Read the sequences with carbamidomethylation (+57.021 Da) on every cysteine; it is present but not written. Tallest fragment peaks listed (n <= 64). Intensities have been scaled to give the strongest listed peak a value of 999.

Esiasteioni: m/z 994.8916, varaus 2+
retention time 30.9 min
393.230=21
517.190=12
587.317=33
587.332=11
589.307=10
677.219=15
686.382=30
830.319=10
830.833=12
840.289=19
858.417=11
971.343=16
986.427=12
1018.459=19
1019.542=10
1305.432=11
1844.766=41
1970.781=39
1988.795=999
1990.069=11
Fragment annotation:
393.23 → y3 +FAR
587.32 → y5 +GH
686.38 → y6 +V
858.42 → y8 +GD
1018.46 → y9 +C
517.19 → b6
677.22 → b7 +C
840.29 → b8 +Y
971.34 → b9 +M
Proposed peptide: SGGEGECYMCGDVGHFAR
How sure: 90%
Mods: only the fixed ones | Molecular formula: C80H117N25O29S3 | Calculated mass: 1987.7611 Da | Error: +3.8 ppm | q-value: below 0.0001 | Measured neutral mass: 1987.769 Da | Order taken from the database: S1-E6, G11-D12, G14-H15, F16-R18

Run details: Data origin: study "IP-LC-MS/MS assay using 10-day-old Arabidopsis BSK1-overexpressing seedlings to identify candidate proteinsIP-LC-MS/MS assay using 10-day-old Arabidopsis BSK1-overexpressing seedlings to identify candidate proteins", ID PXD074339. The sample derives from Arabidopsis thaliana. Experimental condition: material: seedlings; time: 10 days; extract: anti-GFP immunoprecipitation. Digestion enzyme: trypsin. These are CID spectra acquired on timsTOF Pro.